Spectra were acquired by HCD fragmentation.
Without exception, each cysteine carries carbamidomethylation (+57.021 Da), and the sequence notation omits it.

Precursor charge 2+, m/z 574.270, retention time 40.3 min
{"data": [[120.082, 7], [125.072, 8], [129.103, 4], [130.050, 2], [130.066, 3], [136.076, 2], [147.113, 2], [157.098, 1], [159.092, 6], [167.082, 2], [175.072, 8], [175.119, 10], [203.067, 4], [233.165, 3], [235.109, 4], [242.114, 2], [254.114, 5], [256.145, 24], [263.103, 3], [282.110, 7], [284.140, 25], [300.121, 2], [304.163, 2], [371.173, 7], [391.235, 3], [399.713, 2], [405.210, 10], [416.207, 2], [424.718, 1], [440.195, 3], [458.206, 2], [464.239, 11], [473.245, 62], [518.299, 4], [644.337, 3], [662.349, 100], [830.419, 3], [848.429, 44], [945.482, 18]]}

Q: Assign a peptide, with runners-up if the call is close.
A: DSPWSGITER (confidence 0.90)

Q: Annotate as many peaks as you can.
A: 175.119 y1, 304.163 y2, 405.210 y3, 518.299 y4, 662.349 y6, 848.429 y7, 424.718 y7++, 945.482 y8, 473.245 y8++, 203.067 b2, 300.121 b3, 644.337 y6-H2O, 830.419 y7-H2O, 416.207 y7-NH3++, 464.239 y8-H2O++, 282.110 b3-H2O, 175.072 a2, 256.145 internal PW-CO, 284.140 internal PW, 371.173 internal SPW, 458.206 internal SPWS, 159.092 immonium W

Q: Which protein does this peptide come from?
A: Pancreatic triacylglycerol lipase (PNLIP, P16233), residues 30 to 39.

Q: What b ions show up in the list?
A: b2 and b3.

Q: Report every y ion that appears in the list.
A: y1, y2, y3, y4, y6, y7 and y8.